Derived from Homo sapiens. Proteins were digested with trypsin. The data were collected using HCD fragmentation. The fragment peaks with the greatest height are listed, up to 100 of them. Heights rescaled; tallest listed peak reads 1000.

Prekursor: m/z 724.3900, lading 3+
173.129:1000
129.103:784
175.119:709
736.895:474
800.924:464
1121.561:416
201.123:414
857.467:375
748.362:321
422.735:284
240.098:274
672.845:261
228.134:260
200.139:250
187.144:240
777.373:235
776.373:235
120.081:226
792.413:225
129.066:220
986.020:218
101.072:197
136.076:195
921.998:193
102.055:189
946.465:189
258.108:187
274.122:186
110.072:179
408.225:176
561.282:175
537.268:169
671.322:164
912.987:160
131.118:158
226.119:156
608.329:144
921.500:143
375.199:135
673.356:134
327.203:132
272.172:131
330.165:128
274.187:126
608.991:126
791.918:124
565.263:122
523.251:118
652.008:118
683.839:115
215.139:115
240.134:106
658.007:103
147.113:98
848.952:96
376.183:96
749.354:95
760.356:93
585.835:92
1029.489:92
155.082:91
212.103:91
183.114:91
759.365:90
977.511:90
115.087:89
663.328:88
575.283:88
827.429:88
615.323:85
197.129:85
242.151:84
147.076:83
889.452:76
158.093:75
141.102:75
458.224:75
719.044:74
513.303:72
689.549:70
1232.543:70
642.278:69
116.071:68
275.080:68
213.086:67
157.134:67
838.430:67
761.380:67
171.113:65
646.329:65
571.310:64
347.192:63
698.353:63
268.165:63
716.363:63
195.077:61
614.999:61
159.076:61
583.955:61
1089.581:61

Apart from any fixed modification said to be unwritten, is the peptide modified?
No modifications to list.

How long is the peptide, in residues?
Number of residues: 18.

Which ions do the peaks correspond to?
175.119 -> y1+, 375.199 -> y3+, 575.283 -> y5+, 422.735 -> y7++, 608.329 -> y10++, 672.845 -> y11++, 736.895 -> y12++, 800.924 -> y13++, 857.467 -> y14++, 921.500 -> y15++, 986.020 -> y16++, 201.123 -> b2+, 330.165 -> b3+, 458.224 -> b4+, 571.310 -> b5+, 158.093 -> y1-NH3+, 827.429 -> y7-NH3+, 791.918 -> y13-H2O++, 792.413 -> y13-NH3++, 848.952 -> y14-NH3++, 912.987 -> y15-NH3++, 977.511 -> y16-NH3++, 183.114 -> b2-H2O+, 173.129 -> a2+, 101.072 -> immonium Q, 102.055 -> immonium E, 921.998 -> y15++ iso1

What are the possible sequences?
1. SLEQLQKENKELRAEAER, probability 90%

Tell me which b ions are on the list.
b2, b3, b4 and b5.

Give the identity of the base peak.
m/z 173.129 represents a2+, namely the first 2 residues (SL), charge 1+, minus CO.

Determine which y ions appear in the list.
y1, y3, y5, y7, y10, y11, y12, y13, y14, y15 and y16.

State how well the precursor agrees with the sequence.
Error +6.4 ppm vs. calculated m/z 724.3853.